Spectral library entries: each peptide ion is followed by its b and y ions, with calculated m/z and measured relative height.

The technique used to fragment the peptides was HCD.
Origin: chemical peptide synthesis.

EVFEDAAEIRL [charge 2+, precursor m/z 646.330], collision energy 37
132.1019	1	y1
229.1183	50	b2
288.2030	34	y2
376.1867	4	b3
401.2871	67	y3
505.2293	1	b4
530.3297	27	y4
601.3668	47	y5
672.4039	90	y6
787.4308	100	y7
916.4734	56	y8
1063.5419	67	y9
1162.6102	1	y10

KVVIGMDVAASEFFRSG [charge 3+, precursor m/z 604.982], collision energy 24
163.0713	26	y2
319.1725	13	y3
415.1956	17	y7^2
421.7439	25	b8^2
450.7141	14	y8^2
457.2624	22	b9^2
466.2408	45	y4
492.7810	24	b10^2
536.2970	18	b11^2
613.3093	100	y5
742.3519	40	y6
743.4120	44	b7
825.9373	24	b15^2
829.3839	81	y7
842.4804	59	b8
900.4210	55	y8
913.5176	35	b9
971.4581	19	y9
984.5547	21	b10

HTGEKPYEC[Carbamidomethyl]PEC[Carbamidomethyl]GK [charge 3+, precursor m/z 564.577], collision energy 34
147.1128	67	y1
204.1343	79	y2
239.1139	71	b2
364.1649	100	y3
425.1779	26	b4
493.2075	23	y4
551.7347	25	b9^2
553.2729	48	b5
590.2603	85	y5
727.3079	32	y12^2
750.2909	45	y6
777.8318	38	y13^2
879.3335	35	y7
1042.3969	36	y8
1139.4496	45	y9

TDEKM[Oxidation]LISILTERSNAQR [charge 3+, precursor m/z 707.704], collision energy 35
175.1190	32	y1
217.0819	48	b2
303.1775	3	y2
346.1245	15	b3
366.1990	14	y6^2
374.2146	7	y3
430.7203	3	y7^2
467.7311	1	b8^2
474.2195	7	b4
481.2441	7	y8^2
488.2576	2	y4
537.7861	11	y9^2
575.2896	9	y5
594.3282	12	y10^2
621.2549	5	b5
637.8442	94	y11^2
694.3862	81	y12^2
731.3907	3	y6
734.3389	4	b6
750.9283	100	y13^2
824.4460	34	y14^2
888.4935	4	y15^2
934.4550	1	b8
953.0148	3	y16^2
961.4810	1	y8
1274.6812	1	y11

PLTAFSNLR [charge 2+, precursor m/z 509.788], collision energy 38
175.1190	19	y1
211.1441	33	b2
288.2030	3	y2
312.1918	8	b3
383.2289	3	b4
402.2459	3	y3
489.2780	14	y4
636.3464	27	y5
707.3835	34	y6
808.4312	100	y7
921.5153	39	y8

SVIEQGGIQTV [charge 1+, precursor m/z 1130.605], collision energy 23
300.1918	4	b3
347.1925	5	y3
429.2344	5	b4
517.2980	2	y5
557.2930	14	b5
574.3195	28	y6
614.3144	14	b6
671.3359	34	b7
702.3781	29	y7
784.4199	100	b8
831.4207	25	y8
912.4785	68	b9
944.5048	20	y9
1013.5262	72	b10

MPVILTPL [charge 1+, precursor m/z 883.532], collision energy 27
229.1005	8	b2
229.1547	39	y2
328.1689	83	b3
330.2024	19	y3
441.2530	93	b4
443.2864	1	y4
554.3371	83	b5
556.3705	2	y5
655.3848	100	b6
752.4375	3	b7

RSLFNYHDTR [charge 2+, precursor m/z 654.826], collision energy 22
175.1190	2	y1
276.1666	100	y2
391.1936	1	y3
517.2462	1	b8^2
576.7753	1	y9^2
1033.4850	77	b8
1134.5327	1	b9
1152.5432	2	y9

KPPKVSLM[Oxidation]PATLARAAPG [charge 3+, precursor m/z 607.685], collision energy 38
173.0921	34	y2
226.1550	27	b2
244.1292	3	y3
323.2078	12	b3
328.1979	1	y7^2
449.2650	1	b8^2
451.3027	1	b4
462.7667	3	y10^2
471.2674	4	y5
497.7914	1	b9^2
533.3099	1	b10^2
542.3045	19	y6
550.3712	1	b5
637.4032	2	b6
655.3886	24	y7
749.9241	1	y15^2
750.4872	4	b7
756.4363	69	y8
798.4505	2	y16^2
824.9820	1	b16^2
827.4734	21	y9
846.9769	2	y17^2
873.5084	2	b17^2
897.5226	4	b8
924.5261	100	y10
1071.5615	2	y11
1271.6776	3	y13

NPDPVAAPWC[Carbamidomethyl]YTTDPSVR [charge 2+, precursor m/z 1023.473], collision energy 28
175.1190	8	y1
212.1030	26	b2
327.1299	7	b3
458.2722	71	y4
523.2511	9	b5
594.2882	8	b6
665.3253	30	b7
860.4116	25	y15^2
966.4515	8	y17^2
1381.6205	100	y11
1452.6576	39	y12
1523.6947	21	y13
1719.8159	21	y15

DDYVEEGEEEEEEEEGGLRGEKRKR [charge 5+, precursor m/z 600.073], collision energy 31
175.1190	15	y1
231.0612	21	b2
294.2086	32	y4^2
303.2139	1	y2
367.2318	1	y9^3
386.2389	15	y10^3
387.2407	2	y6^2
394.1245	55	b3
429.2531	15	y11^3
465.2912	1	y7^2
472.2673	38	y12^3
493.1929	20	b4
515.2815	63	y13^3
558.2957	92	y14^3
578.8547	13	y10^2
601.3099	100	y15^3
622.2355	11	b5
643.3760	15	y11^2
644.3241	73	y16^3
687.3383	51	y17^3
707.8973	13	y12^2
730.3525	6	y18^3
749.3596	21	y19^3
751.2781	6	b6
772.4186	15	y13^2
792.3738	15	y20^3
808.2996	6	b7
835.3881	14	y21^3
836.9399	12	y14^2
901.4612	7	y15^2
937.3422	5	b8
965.9825	3	y16^2
1030.5038	2	y17^2
1066.3848	2	b9

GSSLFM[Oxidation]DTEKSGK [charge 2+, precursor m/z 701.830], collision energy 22
147.1128	7	y1
204.1343	28	y2
291.1663	51	y3
345.1768	14	b4
419.2613	43	y4
492.2453	19	b5
529.7448	38	y9^2
548.3038	8	y5
586.2868	57	y10^2
629.8029	100	y11^2
639.2807	11	b6
649.3515	40	y6
673.3188	22	y12^2
754.3076	28	b7
764.3785	38	y7
911.4139	74	y8
984.3979	31	b9
1058.4823	75	y9
1112.4928	12	b10
1171.5664	8	y10
1199.5249	19	b11

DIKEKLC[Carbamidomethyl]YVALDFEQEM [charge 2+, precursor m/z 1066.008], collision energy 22
150.0583	4	y1
279.1009	4	y2
407.1595	19	y3
486.2558	8	b4
536.2021	8	y4
614.3508	8	b5
683.2705	25	y5
724.8763	9	b12^2
727.4349	13	b6
798.2974	18	y6
862.9318	17	b14^2
887.4655	12	b7
911.3815	14	y7
926.9611	47	b15^2
951.9525	14	y15^2
982.4186	32	y8
991.4824	100	b16^2
1008.4944	42	y16^2
1050.5288	14	b8
1081.4871	14	y9
1149.5973	50	b9
1220.6344	16	b10
1333.7184	32	b11
1448.7454	18	b12
1595.8138	7	b13
1724.8564	8	b14
1774.8026	7	y14

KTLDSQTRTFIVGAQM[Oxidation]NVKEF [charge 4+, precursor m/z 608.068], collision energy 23
166.0863	100	y1
295.1288	6	y2
392.1889	12	y6^2
423.2238	33	y3
456.2182	10	y7^2
458.2609	4	b4
483.2683	9	b13^3
491.7368	6	y8^2
506.9473	3	b14^3
516.2776	4	b9^2
522.2922	11	y4
589.8118	33	b10^2
598.6453	15	b16^3
636.3351	27	y5
646.3539	83	b11^2
669.6824	9	b18^3
695.8881	46	b12^2
724.3988	63	b13^2
755.3950	42	b20^3
759.9174	49	b14^2
783.3705	36	y6
823.9467	21	b15^2
828.4323	7	y14^2
897.4644	7	b16^2
954.4858	11	b17^2
1004.0200	11	b18^2
1039.4877	6	y9